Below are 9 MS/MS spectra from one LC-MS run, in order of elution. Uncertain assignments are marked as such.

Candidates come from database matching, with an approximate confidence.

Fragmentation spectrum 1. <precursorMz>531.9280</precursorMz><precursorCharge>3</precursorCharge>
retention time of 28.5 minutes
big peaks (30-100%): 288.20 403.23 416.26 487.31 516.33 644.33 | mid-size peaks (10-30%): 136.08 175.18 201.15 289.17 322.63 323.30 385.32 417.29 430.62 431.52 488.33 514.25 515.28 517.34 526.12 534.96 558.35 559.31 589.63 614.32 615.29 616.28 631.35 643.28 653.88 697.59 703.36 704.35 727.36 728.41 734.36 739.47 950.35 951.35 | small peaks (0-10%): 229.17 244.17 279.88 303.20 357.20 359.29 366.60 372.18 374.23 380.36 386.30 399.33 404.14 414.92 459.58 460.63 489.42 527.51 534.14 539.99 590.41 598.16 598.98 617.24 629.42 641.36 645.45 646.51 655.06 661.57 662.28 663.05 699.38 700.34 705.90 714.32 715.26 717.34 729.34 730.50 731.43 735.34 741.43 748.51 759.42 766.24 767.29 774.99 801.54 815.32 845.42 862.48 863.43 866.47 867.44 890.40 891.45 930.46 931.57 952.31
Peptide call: EPMTVSSDQ(deam)MAKLR
Reliability: 0.55
Next best: EPMTVSSDQMAKLR via the M+1 peak 0.20; something else 0.25
The 1 Da shift has two readings: isotope or deamidation.
Fragment ions, taking the likeliest candidate:
175.18	y1+
288.20	y2+
366.60	b7++
416.26	y3+
417.29	y3+ isotope
487.31	y4+
526.12	precursor-H2O+++
558.35	b5+
589.63	b11++
653.88	b12++
862.48	y7+

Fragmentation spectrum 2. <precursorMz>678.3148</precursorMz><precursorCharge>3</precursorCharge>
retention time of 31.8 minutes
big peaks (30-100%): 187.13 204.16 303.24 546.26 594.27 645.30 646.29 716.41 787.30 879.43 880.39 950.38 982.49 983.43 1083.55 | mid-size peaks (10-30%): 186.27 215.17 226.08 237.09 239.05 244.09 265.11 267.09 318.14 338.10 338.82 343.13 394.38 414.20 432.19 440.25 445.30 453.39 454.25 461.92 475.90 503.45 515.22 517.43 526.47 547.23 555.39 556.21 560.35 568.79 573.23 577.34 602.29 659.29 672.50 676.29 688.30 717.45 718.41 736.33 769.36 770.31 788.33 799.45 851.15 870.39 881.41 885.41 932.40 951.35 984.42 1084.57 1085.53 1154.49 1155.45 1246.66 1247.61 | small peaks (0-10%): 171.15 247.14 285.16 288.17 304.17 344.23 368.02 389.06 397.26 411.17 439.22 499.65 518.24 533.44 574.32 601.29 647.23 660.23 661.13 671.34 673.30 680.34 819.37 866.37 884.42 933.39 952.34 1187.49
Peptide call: VDKGDSGQYTCYAVNEVGK
Reliability: 0.99
Modified residues: none | Theoretical neutral mass: 2031.9208 Da | Backbone bonds with an ion: 15 of 18 | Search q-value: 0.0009 | From protein: Titin (TTN, Q8WZ42) | Position in protein: 9142-9160
Fragment ions:
187.13	a2+
204.16	y2+
215.17	b2+
285.16	y3-H2O+
303.24	y3+
343.13	b3+
394.38	b8++
414.20	y4-H2O+
432.19	y4+
475.90	b9++
515.22	b5+
526.47	b10++
546.26	y5+
547.23	y5+ isotope
602.29	b6+
645.30	y6+
646.29	y6+ isotope
659.29	b7+ or b12++
672.50	precursor-H2O+++
688.30	y12++
716.41	y7+
717.45	y7+ isotope
769.36	b8-H2O+
770.31	b8-NH3+
787.30	b8+
788.33	b8+ isotope
879.43	y8+
880.39	y8+ isotope
932.40	b9-H2O+
933.39	b9-H2O+ isotope
950.38	b9+
951.35	b9+ isotope
982.49	y9+
983.43	y9+ isotope
1083.55	y10+
1084.57	y10+ isotope
1154.49	b11+
1155.45	b11+ isotope

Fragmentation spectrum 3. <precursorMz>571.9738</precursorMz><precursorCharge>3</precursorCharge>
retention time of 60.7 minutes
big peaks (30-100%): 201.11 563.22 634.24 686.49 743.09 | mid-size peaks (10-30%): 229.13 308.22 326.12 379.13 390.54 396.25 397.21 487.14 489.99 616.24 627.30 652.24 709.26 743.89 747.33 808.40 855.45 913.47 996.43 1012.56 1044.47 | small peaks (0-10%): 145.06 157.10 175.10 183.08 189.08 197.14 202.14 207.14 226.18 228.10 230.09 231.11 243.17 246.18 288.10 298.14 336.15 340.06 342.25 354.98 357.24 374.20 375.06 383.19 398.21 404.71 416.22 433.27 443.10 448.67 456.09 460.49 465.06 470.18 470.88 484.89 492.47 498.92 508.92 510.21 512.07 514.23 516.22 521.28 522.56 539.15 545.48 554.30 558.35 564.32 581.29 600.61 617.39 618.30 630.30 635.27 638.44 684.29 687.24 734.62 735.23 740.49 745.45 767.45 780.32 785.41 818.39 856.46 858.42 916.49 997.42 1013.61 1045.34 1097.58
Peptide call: DIILREDLEELQAR via the M+1 peak
Reliability: 0.90
Modified residues: none | Theoretical neutral mass: 1711.9105 Da | Backbone bonds with an ion: 10 of 13 | From protein: NADH-cytochrome b5 reductase 1 (CYB5R1, Q9UHQ9) | Position in protein: 219-232
Fragment ions:
175.10	y1+
201.11	a2+
229.13	b2+
246.18	y2+
342.25	b3+
374.20	y3+
487.14	y4+ or y8++
616.24	y5+
617.39	y5+ isotope
630.30	y10++
686.49	y11++
740.49	b6+
743.09	y12++
745.45	y6+
855.45	b7+
858.42	y7+
1097.58	b9+

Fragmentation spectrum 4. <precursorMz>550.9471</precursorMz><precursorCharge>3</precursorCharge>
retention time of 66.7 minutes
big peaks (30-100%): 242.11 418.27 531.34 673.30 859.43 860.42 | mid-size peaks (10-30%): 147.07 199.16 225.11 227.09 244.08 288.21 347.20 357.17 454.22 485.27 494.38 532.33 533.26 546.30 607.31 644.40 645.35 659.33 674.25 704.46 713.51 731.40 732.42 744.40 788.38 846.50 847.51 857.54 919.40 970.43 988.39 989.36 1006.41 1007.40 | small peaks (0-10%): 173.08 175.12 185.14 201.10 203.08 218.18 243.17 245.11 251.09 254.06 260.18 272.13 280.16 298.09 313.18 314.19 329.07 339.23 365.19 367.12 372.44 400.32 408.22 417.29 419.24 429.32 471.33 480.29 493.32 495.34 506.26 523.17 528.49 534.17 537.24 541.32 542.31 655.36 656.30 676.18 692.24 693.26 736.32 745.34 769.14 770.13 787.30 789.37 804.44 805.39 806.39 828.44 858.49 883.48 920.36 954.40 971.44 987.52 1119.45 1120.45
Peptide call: KDLN(deam)SDMDSILASLK
Reliability: 0.40
Next best: KDLNSDMDSILASLK via the M+1 peak 0.35; something else 0.25
The 1 Da shift has two readings: isotope or deamidation.
Fragment ions, taking the likeliest candidate:
147.07	y1+
227.09	b2-NH3+
242.11	y2-H2O+
244.08	b2+
260.18	y2+
280.16	b5++
339.23	b3-H2O+
347.20	y3+
357.17	b3+
400.32	y4-H2O+
418.27	y4+
419.24	y4+ isotope
454.22	b4-H2O+
531.34	y5+
532.33	y5+ isotope
541.32	b5-H2O+
644.40	y6+
645.35	y6+ isotope
656.30	b6-H2O+
704.46	y13++
731.40	y7+
732.42	y7+ isotope
787.30	b7-H2O+
805.39	b7+
828.44	y8-H2O+
846.50	y8+
847.51	y8+ isotope

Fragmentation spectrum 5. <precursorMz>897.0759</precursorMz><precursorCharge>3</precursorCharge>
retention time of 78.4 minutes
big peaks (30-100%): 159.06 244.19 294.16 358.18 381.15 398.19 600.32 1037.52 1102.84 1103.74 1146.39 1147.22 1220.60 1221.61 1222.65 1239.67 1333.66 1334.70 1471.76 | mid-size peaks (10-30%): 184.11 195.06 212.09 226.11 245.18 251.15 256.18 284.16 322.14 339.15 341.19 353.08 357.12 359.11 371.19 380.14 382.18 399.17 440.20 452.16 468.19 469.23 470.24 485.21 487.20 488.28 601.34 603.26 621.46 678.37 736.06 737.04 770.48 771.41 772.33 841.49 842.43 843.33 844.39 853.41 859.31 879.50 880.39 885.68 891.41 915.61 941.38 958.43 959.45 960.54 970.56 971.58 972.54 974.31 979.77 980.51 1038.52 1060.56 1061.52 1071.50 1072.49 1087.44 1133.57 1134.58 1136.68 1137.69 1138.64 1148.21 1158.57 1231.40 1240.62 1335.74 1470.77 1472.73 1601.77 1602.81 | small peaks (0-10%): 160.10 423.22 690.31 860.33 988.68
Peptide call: NPWSMDEN(deam)LMHISYEAGILENPK
Reliability: 0.60
Next best: something else 0.40
Fragment ions:
159.06	imm. W
184.11	a2+
195.06	b2-NH3+
212.09	b2+
226.11	y2-H2O+
244.19	y2+
341.19	y3-NH3+
358.18	y3+
380.14	b3-H2O+
381.15	b3-NH3+
398.19	b3+
399.17	b3+ isotope
468.19	b4-NH3+
470.24	y4-NH3+
485.21	b4+
487.20	y4+
488.28	y4+ isotope
600.32	y5+
601.34	y5+ isotope
770.48	y7+
771.41	y7+ isotope
841.49	y8+
842.43	y8+ isotope
843.33	b7-NH3+
844.39	b7-NH3+ isotope
891.41	precursor-H2O+++
915.61	y16++
970.56	y9+
1037.52	y18++
1102.84	y19++
1133.57	y10+
1146.39	y20++
1220.60	y11+
1221.61	y11+ isotope
1239.67	y21++
1333.66	y12+
1470.77	y13+
1601.77	y14+
1602.81	y14+ isotope

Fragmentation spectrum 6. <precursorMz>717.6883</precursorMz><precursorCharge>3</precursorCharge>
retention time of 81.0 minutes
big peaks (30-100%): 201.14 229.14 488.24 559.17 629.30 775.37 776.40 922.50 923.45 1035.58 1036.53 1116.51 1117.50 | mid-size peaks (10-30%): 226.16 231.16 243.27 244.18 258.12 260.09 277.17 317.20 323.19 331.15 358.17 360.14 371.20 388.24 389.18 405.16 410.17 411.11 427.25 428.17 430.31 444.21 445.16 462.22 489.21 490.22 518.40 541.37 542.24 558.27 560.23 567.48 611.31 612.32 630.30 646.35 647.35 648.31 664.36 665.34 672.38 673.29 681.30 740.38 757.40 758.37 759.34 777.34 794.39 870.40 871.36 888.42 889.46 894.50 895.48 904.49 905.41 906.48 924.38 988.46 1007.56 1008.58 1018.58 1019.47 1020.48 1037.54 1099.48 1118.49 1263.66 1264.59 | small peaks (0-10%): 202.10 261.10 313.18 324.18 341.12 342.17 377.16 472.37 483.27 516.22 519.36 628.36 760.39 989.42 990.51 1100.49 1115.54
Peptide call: no peptide assigned

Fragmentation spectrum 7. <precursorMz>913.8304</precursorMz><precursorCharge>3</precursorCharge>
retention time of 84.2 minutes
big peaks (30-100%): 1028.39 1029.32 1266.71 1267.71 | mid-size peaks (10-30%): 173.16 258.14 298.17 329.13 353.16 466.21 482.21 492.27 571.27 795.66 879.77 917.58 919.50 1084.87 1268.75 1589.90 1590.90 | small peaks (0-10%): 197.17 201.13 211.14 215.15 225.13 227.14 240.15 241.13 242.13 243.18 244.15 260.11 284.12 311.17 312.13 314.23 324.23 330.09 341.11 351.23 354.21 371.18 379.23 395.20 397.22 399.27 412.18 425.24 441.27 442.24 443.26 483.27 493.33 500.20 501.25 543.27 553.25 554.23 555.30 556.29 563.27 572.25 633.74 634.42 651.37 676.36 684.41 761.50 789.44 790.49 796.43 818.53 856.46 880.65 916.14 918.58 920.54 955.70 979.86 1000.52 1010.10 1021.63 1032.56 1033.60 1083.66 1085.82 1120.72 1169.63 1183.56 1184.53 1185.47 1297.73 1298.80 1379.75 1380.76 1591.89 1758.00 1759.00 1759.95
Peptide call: ELQEALPEAPAPLLPHITATSLLGTR via the M+1 peak
Reliability: 0.50
Next best: something else 0.50
Fragment ions:
215.15	a2+
225.13	b2-H2O+
243.18	b2+
258.14	y2-H2O+
353.16	b3-H2O+
371.18	b3+
482.21	b4-H2O+
500.20	b4+
543.27	a5+
553.25	b5-H2O+
571.27	b5+
572.25	b5+ isotope
684.41	b6+
795.66	y15++
818.53	y8+
879.77	y17++
919.50	y9+
920.54	y9+ isotope
1028.39	y20++
1032.56	y10+
1033.60	y10+ isotope
1084.87	y21++
1169.63	y11+
1266.71	y12+
1267.71	y12+ isotope
1379.75	y13+
1380.76	y13+ isotope
1589.90	y15+
1590.90	y15+ isotope
1758.00	y17+
1759.00	y17+ isotope

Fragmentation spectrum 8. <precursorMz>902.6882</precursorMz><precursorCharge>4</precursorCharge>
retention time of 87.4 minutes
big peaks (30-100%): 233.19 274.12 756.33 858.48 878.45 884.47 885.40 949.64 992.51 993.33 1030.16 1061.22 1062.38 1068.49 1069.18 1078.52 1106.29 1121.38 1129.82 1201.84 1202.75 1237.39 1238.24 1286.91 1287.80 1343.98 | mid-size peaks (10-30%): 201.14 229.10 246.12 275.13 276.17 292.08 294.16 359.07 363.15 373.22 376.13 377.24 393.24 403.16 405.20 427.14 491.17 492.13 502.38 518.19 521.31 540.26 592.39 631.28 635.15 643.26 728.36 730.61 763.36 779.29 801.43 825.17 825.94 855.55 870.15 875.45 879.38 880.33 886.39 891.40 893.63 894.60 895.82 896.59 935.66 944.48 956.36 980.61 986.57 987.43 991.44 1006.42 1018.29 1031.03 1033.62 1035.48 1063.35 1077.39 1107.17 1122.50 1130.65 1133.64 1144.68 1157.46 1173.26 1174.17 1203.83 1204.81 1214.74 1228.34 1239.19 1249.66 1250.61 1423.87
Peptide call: GSFIDLEC(cam)IVAGSHPISIQWFKDDQEISASEK via the M+1 peak
Reliability: 0.40
Next best: GSFIDLEC(cam)IVAGSHPISIQ(deam)WFKDDQEISASEK 0.30; something else 0.30
The 1 Da shift has two readings: isotope or deamidation.
Fragment ions, taking the likeliest candidate:
274.12	b3-H2O+
292.08	b3+
363.15	y3+
405.20	b4+
521.31	y5+
763.36	y7+
858.48	y23+++
891.40	y8+
992.51	y26+++
1006.42	y9+
1030.16	y27+++
1035.48	b9+
1061.22	y18++
1068.49	y28+++
1106.29	b20++
1121.38	y10+
1122.50	y10+ isotope
1129.82	y19++
1173.26	y20++
1201.84	y21++
1237.39	y22++
1249.66	y11+
1250.61	y11+ isotope
1286.91	y23++

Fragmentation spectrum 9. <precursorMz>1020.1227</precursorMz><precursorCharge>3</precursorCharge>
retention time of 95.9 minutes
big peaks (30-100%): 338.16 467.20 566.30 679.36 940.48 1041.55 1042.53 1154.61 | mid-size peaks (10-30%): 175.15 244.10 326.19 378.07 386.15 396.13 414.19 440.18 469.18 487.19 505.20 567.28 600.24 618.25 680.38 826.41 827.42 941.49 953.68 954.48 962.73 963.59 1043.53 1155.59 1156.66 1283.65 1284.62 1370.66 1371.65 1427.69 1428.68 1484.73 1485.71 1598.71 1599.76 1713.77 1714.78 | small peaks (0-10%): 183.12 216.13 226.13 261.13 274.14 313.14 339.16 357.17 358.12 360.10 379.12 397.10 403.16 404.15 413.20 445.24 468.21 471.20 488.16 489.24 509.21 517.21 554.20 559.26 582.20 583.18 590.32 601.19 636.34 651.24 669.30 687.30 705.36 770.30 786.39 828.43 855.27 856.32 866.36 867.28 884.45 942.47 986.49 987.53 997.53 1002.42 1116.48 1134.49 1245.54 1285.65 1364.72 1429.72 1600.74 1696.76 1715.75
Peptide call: ENC(cam)TISWENPLDN(deam)GGSEITNFIVEYR
Reliability: 0.70
Next best: ENC(cam)TISWENPLDNGGSEITN(deam)FIVEYR 0.15; something else 0.15
Too few site-determining ions to place the modification firmly.
From protein: Titin (TTN, Q8WZ42) | Position in protein: 18943-18968
Fragment ions, taking the likeliest candidate:
175.15	y1+
216.13	a2+
226.13	b2-H2O+
244.10	b2+
338.16	y2+
386.15	b3-H2O+
404.15	b3+
467.20	y3+
468.21	y3+ isotope
487.19	b4-H2O+
505.20	b4+
566.30	y4+
567.28	y4+ isotope
600.24	b5-H2O+
618.25	b5+
679.36	y5+
680.38	y5+ isotope
687.30	b6-H2O+
705.36	b6+
826.41	y6+
827.42	y6+ isotope
940.48	y7+
941.49	y7+ isotope
1002.42	b8-H2O+
1041.55	y8+
1042.53	y8+ isotope
1116.48	b9-H2O+
1134.49	b9+
1154.61	y9+
1155.59	y9+ isotope
1283.65	y10+
1284.62	y10+ isotope
1370.66	y11+
1371.65	y11+ isotope
1427.69	y12+
1428.68	y12+ isotope
1484.73	y13+
1485.71	y13+ isotope
1696.76	y15-H2O+

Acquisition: Organism: Homo sapiens. Experimental condition: material: skeletal muscle biopsy; clinical group: healthy (no neuromuscular disorder); extract: whole tissue protein lysate, tryptic digest. Cleavage enzyme: trypsin. Instrument and fragmentation method: Orbitrap Fusion Lumos, HCD. Fragment m/z values are accurate only to about 0.5.